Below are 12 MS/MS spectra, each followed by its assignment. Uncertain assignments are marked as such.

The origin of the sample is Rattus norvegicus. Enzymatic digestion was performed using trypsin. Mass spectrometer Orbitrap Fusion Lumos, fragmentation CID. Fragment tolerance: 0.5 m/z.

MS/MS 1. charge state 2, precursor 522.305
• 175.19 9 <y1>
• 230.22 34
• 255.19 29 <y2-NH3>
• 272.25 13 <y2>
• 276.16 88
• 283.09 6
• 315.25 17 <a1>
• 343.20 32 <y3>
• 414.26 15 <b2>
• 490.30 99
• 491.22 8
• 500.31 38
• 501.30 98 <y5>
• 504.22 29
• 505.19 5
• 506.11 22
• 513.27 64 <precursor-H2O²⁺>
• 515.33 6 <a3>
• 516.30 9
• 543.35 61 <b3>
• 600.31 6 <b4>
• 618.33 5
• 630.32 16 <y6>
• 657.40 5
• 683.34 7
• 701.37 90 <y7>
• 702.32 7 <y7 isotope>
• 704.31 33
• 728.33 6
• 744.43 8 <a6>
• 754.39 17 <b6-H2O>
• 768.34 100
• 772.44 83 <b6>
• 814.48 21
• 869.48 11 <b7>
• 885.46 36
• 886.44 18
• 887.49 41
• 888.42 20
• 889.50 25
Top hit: [TMT6plex]-IAEGTAPR, probability 99%
Elemental formula: C42[13C]4H79N12[15N]O14
Matched intensity: 47%
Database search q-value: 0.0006

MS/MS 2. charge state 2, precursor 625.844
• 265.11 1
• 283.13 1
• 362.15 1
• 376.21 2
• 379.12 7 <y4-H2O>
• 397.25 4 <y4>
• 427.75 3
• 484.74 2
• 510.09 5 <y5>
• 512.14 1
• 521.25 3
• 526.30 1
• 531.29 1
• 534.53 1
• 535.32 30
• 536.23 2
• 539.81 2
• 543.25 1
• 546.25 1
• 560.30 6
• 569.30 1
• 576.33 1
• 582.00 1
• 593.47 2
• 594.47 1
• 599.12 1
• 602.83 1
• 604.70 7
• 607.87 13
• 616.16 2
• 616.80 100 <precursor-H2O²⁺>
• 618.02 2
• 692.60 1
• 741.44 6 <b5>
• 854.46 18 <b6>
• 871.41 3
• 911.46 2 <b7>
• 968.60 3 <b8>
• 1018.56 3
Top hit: [TMT6plex]-VSDPLIGGTY, probability 99%
Elemental formula: C54[13C]4H92N11[15N]O18
Matched intensity: 60%
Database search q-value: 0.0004

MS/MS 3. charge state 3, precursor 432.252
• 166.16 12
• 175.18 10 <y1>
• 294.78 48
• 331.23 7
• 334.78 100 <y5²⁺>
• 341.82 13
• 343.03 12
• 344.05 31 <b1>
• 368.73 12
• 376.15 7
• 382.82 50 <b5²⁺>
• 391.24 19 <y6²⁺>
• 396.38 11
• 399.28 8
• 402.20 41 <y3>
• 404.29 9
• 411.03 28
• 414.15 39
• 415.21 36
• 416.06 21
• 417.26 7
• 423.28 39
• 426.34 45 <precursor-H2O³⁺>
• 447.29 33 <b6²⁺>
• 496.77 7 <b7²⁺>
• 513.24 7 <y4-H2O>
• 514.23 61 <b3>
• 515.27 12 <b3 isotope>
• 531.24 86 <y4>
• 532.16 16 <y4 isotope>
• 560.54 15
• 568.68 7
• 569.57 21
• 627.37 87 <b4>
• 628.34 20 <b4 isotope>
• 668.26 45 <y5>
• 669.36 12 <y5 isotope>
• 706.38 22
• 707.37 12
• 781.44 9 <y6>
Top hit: [TMT6plex]-NAVIHEVQR, probability 99%
Elemental formula: C53[13C]4H96N17[15N]O16
Matched intensity: 64%
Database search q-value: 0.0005

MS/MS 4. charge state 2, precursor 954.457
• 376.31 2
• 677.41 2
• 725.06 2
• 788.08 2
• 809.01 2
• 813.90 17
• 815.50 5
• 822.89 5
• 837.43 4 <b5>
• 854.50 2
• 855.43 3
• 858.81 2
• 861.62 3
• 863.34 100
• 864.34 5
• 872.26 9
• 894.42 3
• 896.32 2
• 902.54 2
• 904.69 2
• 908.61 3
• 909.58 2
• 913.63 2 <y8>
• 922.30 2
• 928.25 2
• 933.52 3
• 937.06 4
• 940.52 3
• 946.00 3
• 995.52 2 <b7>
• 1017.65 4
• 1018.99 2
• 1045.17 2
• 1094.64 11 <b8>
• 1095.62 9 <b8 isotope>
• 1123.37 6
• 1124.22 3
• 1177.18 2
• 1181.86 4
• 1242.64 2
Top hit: [TMT6plex]-EFTETSAVFEDGTVF, probability 60%

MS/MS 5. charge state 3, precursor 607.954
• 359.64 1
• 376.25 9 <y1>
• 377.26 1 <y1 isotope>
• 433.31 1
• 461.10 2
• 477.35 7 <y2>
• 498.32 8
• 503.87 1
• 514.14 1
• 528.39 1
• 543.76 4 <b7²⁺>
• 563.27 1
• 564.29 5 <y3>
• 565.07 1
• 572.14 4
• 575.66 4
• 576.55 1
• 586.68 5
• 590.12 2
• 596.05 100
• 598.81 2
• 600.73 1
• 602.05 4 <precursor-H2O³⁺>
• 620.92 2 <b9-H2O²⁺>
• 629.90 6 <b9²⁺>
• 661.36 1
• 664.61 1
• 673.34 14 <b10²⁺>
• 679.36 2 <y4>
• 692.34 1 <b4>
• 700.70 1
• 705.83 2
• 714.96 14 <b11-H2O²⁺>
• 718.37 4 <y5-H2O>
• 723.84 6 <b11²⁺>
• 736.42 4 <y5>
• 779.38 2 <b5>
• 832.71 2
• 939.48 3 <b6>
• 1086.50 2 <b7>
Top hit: [TMT6plex]-NTC[Carbamidomethyl]SSC[Carbamidomethyl]FGDSTK[TMT6plex], probability 99%
Elemental formula: C68[13C]8H122N18[15N]2O27S2
Matched intensity: 38%
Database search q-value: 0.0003

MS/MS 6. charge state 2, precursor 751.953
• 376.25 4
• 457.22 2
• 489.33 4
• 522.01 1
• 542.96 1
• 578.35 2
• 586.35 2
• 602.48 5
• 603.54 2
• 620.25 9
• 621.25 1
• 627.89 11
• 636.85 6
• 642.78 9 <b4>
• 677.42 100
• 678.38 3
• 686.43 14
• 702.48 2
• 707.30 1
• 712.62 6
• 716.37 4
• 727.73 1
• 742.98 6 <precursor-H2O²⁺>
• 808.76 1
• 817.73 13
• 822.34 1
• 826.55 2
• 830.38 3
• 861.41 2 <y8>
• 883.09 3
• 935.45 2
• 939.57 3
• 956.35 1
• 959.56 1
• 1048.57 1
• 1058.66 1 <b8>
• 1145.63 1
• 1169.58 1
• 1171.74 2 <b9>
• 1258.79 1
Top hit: [TMT6plex]-IEVAPGYVITVL, probability 90%
Elemental formula: C69[13C]4H120N13[15N]O19
Matched intensity: 9%
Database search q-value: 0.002

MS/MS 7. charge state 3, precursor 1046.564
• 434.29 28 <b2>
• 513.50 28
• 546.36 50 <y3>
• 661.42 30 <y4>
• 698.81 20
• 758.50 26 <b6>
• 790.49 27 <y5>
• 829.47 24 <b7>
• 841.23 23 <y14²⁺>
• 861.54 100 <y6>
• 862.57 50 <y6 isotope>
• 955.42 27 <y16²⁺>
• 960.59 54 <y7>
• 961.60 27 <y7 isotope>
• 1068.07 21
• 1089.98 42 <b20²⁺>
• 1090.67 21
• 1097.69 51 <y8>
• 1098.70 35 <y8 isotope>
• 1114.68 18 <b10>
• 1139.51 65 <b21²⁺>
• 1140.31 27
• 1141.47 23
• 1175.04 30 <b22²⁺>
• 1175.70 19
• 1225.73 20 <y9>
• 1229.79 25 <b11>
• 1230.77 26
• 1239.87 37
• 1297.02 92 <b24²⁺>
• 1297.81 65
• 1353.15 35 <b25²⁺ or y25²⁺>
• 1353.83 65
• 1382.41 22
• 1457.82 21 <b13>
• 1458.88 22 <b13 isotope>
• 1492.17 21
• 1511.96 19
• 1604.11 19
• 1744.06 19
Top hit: [TMT6plex]-GFPVGAATLADEVGIDVAQHVAEDLGK[TMT6plex], probability 99%
Elemental formula: C134[13C]8H227N33[15N]2O44
Matched intensity: 67%
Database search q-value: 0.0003

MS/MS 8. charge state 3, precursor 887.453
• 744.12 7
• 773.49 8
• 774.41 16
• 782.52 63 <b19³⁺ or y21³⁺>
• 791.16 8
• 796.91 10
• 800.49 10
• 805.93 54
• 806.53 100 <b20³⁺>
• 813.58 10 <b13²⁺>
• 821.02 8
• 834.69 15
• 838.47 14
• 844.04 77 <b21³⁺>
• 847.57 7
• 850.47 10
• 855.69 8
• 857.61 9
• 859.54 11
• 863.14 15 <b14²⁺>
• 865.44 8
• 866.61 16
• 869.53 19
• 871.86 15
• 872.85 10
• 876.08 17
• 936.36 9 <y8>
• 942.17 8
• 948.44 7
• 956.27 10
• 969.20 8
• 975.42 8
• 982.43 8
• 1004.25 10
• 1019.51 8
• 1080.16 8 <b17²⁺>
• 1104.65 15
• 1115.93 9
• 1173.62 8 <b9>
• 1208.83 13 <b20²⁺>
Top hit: [TMT6plex]-SPTIGFNNLDEAHVDRYADALL, probability 60%

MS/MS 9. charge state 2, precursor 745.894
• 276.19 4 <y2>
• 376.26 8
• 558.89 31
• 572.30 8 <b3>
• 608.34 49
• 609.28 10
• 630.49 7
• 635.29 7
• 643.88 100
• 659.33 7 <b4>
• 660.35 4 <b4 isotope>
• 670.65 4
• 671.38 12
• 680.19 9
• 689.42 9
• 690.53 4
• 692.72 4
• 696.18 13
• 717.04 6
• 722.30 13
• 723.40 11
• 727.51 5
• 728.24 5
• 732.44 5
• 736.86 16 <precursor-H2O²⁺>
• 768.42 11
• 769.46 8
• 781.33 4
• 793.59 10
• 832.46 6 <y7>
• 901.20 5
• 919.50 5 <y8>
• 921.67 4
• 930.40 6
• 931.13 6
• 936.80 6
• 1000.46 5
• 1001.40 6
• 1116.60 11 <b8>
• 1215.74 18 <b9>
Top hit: [TMT6plex]-QDVSPFNVVAW, probability 80%

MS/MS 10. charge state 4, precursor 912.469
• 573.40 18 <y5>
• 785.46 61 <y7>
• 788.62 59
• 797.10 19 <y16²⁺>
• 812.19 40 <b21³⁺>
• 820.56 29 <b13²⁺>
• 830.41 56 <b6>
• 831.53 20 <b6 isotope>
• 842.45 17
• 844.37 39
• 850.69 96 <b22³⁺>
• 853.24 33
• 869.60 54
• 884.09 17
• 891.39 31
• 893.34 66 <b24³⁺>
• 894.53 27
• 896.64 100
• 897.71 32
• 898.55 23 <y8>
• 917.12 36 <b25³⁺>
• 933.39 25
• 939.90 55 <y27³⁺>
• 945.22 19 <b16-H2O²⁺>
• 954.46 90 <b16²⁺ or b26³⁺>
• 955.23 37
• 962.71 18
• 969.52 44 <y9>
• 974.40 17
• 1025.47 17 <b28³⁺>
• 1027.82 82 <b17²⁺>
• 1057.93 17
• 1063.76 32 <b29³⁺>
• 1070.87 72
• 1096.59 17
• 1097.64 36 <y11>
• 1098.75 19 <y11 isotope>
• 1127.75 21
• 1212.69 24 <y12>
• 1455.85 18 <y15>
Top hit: [TMT6plex]-FGLGPEPPRQPSFPGLFHGDADGAALPDDVALR as its M+1 isotope, probability 75%; else [TMT6plex]-FGLGPEPPRQ[Deamidated]PSFPGLFHGDADGAALPDDVALR, probability 25%

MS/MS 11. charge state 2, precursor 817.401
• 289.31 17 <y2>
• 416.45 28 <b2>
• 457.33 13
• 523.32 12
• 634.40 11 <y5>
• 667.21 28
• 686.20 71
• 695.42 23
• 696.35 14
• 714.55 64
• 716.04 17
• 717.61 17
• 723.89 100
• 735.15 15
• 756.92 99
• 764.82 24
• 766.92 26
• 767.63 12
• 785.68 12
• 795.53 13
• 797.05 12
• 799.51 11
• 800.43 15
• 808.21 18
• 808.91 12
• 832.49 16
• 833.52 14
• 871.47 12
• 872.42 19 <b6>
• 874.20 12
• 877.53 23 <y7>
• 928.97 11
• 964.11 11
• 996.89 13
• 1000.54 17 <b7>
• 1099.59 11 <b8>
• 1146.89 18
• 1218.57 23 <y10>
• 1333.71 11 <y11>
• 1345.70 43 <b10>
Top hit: [TMT6plex]-ADIVEN[Deamidated]QVMDNR, probability 60%; else [TMT6plex]-ADIVENQ[Deamidated]VMDNR, probability 35%

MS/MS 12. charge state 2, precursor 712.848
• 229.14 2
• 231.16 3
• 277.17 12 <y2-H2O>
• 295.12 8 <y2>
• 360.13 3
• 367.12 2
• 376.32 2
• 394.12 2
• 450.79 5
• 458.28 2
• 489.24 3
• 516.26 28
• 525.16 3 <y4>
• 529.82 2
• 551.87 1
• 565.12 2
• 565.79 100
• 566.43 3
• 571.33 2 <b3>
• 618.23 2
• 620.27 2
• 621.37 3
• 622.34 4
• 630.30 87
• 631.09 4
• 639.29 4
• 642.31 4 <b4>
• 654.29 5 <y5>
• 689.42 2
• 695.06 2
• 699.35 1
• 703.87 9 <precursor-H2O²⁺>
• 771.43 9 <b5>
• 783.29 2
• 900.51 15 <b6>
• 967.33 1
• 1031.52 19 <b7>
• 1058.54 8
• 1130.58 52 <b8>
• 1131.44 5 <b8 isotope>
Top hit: [TMT6plex]-NVQAEEMVEF, probability 99%
Elemental formula: C59[13C]4H98N13[15N]O21S
Matched intensity: 34%
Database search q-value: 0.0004